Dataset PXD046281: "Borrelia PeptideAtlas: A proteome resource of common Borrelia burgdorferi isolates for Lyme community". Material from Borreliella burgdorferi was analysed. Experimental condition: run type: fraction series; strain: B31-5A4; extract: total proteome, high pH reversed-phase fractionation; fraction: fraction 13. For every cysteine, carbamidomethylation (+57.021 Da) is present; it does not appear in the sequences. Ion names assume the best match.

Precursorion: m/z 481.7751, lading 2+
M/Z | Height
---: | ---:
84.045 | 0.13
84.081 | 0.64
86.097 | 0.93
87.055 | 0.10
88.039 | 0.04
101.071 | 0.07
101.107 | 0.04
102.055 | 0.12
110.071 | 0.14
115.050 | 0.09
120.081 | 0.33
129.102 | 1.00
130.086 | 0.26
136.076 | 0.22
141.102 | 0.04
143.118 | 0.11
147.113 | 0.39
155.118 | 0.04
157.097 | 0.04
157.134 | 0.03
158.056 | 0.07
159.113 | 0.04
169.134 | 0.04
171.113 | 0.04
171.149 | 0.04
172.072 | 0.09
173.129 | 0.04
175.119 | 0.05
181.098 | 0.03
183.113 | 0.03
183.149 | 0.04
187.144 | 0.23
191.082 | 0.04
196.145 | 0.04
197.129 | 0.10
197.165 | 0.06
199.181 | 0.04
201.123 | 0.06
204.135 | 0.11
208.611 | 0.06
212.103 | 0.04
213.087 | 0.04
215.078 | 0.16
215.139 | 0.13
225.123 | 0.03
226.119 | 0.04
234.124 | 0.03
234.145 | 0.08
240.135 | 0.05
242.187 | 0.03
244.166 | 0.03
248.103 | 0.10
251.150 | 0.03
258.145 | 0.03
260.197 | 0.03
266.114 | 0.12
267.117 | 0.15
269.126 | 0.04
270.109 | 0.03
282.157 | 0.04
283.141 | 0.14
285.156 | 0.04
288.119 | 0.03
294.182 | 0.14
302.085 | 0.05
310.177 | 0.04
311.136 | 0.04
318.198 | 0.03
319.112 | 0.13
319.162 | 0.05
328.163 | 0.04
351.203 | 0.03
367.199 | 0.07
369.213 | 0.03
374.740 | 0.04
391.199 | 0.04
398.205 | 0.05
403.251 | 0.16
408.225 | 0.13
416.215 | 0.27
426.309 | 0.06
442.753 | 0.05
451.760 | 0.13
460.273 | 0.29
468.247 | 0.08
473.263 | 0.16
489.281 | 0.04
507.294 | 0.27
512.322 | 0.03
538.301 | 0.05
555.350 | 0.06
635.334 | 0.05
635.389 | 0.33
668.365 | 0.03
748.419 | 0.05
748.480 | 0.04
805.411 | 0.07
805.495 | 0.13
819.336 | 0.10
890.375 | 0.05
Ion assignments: imm K-NH3 = 84.081, imm L/I = 86.097, imm N = 87.055, imm K = 101.107, imm F = 120.081, y1-H2O = 129.102, y1-NH3 = 130.086, y1 = 147.113, y2 = 294.182, y5++ = 318.198, y6++ = 374.740, y3-NH3 = 391.199, y7++ = 403.251, y3 = 408.225, y4-H2O = 489.281, y4 = 507.294, y5 = 635.389, y6 = 748.480, y7 = 805.495
Candidate: [Acetyl]-N[Deamidated]GIKVNFK, 70%; alternatively [Acetyl]-NGIKVNFK as its M+1 isotope, 20%
The extra dalton could be deamidation or an isotope peak.
Precursor neutral mass: 961.536 Da